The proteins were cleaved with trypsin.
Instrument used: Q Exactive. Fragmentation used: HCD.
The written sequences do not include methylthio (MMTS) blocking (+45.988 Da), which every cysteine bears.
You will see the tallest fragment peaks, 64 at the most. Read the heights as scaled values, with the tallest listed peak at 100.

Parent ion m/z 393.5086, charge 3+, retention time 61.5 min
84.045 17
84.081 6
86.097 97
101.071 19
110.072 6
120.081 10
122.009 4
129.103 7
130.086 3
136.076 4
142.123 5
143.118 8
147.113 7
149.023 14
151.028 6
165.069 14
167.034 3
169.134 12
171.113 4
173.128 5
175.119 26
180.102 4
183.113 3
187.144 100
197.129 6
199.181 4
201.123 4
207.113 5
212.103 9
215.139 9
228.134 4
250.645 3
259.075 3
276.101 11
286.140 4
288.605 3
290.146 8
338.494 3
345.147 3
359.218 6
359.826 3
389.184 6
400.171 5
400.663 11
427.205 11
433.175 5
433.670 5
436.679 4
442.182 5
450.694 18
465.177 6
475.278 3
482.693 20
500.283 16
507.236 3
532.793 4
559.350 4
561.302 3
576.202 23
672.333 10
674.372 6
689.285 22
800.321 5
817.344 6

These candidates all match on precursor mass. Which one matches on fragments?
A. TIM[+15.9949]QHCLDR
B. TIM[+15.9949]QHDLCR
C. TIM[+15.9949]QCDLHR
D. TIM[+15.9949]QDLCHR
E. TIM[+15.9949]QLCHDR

TIM[+15.9949]QLCHDR, labeled E. b and y ions matched: 7 for A, 6 for B, 6 for C, 6 for D and 10 for E.

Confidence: high
Annotated peaks:
a2+: 187.144
immonium L/I: 86.097
y1+: 175.119
y4+: 576.202
y5+: 689.285
y7++: 482.693
immonium Q: 101.071
y7-CH4SO++: 450.694
immonium Q-NH3: 84.045
int M[+15.9949]Q: 276.101
y3+: 427.205
y6-NH3++: 400.663
b2+: 215.139
y2+: 290.146
b2-H2O+: 197.129
y6+: 817.344
int IM[+15.9949]Q: 389.184
immonium H: 110.072
y6-H2O++: 400.171
y6-NH3+: 800.321
b7-NH3++: 436.679
y5++: 345.147
y4++: 288.605
y8+++: 359.826